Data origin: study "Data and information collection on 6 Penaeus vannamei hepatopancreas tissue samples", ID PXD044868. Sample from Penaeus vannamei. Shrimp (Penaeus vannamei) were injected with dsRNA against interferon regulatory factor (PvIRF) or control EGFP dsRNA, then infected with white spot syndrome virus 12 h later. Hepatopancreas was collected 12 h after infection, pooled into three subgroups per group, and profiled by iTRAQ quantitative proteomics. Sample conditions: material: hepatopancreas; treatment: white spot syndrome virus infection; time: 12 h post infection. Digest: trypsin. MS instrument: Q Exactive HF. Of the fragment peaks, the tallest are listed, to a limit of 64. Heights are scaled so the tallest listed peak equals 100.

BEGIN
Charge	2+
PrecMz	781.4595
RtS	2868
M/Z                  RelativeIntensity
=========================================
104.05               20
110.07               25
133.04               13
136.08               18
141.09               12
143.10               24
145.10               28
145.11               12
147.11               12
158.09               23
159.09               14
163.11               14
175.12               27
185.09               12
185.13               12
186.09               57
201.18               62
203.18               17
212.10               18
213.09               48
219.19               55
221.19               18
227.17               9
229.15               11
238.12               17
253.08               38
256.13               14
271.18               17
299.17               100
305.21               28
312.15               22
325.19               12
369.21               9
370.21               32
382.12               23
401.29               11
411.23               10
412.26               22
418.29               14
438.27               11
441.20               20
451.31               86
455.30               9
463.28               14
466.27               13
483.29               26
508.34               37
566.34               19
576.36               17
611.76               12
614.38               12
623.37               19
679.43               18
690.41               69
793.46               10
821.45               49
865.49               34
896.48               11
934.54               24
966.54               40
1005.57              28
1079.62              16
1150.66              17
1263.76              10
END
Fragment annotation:
451.31,y1
566.34,y2
679.43,y3
865.49,y5
966.54,y6
1079.62,y7
1150.66,y8
186.09,b2
299.17,b3
412.26,b4
483.29,b5
623.37,y9-H2O++
466.27,b5-NH3
158.09,a2
271.18,a3
455.30,a5
305.21,intact tag
Match: NAILAITGELDK[iTRAQ8plex]
Match confidence: confident
Modified residues: an iTRAQ 8-plex tag on K12
Calculated mass: 1560.9030 Da
Bonds covered: 9 of 11
Precursor neutral mass: 1560.904 Da
Order not shown by the fragments: N1-A2, G8-E9